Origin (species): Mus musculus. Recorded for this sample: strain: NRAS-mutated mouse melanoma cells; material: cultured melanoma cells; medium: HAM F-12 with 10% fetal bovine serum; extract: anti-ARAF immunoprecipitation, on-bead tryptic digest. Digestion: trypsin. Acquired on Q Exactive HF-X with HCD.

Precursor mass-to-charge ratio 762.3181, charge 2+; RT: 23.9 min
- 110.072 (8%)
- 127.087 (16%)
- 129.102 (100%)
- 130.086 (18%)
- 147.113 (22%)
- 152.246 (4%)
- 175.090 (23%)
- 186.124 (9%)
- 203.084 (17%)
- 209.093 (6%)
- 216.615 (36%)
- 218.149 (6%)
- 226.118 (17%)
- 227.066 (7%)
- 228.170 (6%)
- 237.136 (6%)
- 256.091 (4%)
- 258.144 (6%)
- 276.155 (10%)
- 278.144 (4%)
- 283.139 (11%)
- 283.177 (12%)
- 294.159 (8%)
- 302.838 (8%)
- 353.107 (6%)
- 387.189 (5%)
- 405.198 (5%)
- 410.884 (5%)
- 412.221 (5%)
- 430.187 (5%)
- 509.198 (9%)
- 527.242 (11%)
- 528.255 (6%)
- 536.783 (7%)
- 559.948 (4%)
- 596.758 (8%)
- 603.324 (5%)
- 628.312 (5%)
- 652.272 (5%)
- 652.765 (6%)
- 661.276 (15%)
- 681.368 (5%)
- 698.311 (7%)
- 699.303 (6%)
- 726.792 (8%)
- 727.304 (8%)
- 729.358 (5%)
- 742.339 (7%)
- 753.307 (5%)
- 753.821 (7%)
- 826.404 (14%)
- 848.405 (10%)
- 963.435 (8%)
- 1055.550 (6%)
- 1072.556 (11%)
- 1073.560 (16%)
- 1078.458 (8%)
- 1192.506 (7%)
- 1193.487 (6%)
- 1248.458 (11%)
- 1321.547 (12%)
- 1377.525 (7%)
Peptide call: AMENDDGRTEEEK
ID confidence: very high
Modifications: none
Formula: C58H94N18O28S
Calculated monoisotopic mass: 1522.6206 Da
Explained intensity: 47%
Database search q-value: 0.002
Neutral mass: 1522.622 Da
Termini: one end was not made by the enzyme
Ions assigned:
mz,ion
129.102,y1-H2O
130.086,y1-NH3
147.113,y1
175.090,a2
203.084,b2
258.144,y2-H2O
276.155,y2
387.189,y3-H2O
405.198,y3
596.758,y10++
652.272,y11-H2O++
652.765,y11-NH3++
661.276,y11++
726.792,y12++
753.307,precursor-H2O++
848.405,y7
963.435,y8
1078.458,y9
1192.506,y10
1321.547,y11
1377.525,b12